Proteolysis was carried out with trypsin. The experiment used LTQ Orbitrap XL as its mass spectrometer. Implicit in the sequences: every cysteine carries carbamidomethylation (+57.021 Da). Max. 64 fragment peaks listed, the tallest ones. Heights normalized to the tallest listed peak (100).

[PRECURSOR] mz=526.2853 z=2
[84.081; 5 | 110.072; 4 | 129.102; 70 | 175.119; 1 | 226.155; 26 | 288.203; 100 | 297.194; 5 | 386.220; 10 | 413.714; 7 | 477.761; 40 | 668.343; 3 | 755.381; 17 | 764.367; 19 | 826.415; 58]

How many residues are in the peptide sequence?
The peptide is 9 residues long.

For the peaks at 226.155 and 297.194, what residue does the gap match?
The gap comes to 71.039. The residue that fits is alanine (A), residue mass 71.037.

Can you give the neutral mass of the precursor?
The neutral mass is 1050.556 Da, from (m/z − 1.00728) × 2.

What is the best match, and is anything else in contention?
1. PKASHQDLR	0.99

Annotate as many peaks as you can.
* 84.081 = imm. K-17
* 110.072 = imm. H
* 175.119 = y1
* 226.155 = b2
* 288.203 = y2
* 297.194 = b3
* 413.714 = y7^2
* 477.761 = y8^2
* 668.343 = y5
* 755.381 = y6
* 764.367 = b7
* 826.415 = y7